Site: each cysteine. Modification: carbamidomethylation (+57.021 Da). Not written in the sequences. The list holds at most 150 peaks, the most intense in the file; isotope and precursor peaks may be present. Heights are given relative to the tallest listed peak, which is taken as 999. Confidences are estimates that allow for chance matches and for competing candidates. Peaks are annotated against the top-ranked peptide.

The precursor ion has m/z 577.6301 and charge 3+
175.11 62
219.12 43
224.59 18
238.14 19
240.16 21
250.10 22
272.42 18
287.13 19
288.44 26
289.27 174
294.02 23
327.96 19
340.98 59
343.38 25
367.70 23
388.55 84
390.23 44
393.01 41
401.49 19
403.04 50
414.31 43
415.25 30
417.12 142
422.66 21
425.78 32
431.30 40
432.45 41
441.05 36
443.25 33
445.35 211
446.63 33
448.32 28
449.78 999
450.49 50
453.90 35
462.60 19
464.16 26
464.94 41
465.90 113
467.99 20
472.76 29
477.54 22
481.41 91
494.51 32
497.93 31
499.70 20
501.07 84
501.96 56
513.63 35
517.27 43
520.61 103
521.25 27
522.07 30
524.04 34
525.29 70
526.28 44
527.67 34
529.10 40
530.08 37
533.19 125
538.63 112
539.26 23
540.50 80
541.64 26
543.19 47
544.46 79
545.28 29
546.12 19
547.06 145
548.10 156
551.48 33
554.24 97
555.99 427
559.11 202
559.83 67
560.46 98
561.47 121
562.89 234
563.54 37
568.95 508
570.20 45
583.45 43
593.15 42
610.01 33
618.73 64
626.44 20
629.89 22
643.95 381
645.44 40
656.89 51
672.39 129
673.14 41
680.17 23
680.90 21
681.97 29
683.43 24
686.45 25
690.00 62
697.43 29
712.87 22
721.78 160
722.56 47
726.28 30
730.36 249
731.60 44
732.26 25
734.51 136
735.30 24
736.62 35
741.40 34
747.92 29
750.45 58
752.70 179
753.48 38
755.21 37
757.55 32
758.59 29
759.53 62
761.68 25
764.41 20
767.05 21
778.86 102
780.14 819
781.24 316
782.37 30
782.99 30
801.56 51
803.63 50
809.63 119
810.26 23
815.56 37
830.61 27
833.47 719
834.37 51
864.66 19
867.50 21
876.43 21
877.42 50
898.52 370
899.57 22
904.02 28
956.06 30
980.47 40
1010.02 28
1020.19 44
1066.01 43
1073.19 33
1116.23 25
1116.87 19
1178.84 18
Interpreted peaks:
- 449.78: y10++
- 833.47: b8
- 643.95: b13++
- 898.52: y10
- 730.36: y8
- 445.35: y5
- 289.27: y3
- 721.78: b15++
- 734.51: b7
- 672.39: b14++
- 465.90: b9++
- 778.86: b17++
- 175.11: y1
- 801.56: y9
- 834.37: b8 13C
- 899.57: y10 13C
Candidate sequences:
* HIGPDVDVPAGDIGVGGR 0.99
Modified residues: none; Formula: C74H119N23O25; Share of listed intensity explained: 33%; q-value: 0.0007; Protein match: Glutamate dehydrogenase (gdh, A0A136WBS5); Neutral mass: 1729.868 Da

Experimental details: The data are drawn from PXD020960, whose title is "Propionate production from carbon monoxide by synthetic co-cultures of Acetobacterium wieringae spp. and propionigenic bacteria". Species listed for the study: Acetobacterium wieringae and Anaerotignum neopropionicum DSM 3847. Recorded for this sample: strain: Acetobacterium wieringae strain JM + Anaerotignum neopropionicum DSM 3847; material: cell pellet; treatment: carbon monoxide with 20 mM acetate; medium: basal medium with 1 mM formate, 0.1 g/L yeast extract, 20 mM acetate, CO/N2/CO2 (50:30:20) headspace; time: day 4; extract: SDS lysate, in-gel trypsin digest; fraction: gel slice 2. Enzyme used for proteolysis: trypsin. Spectra were acquired by CID fragmentation; the instrument was LTQ Orbitrap. Fragment masses are of low resolution, good to about 0.5 m/z.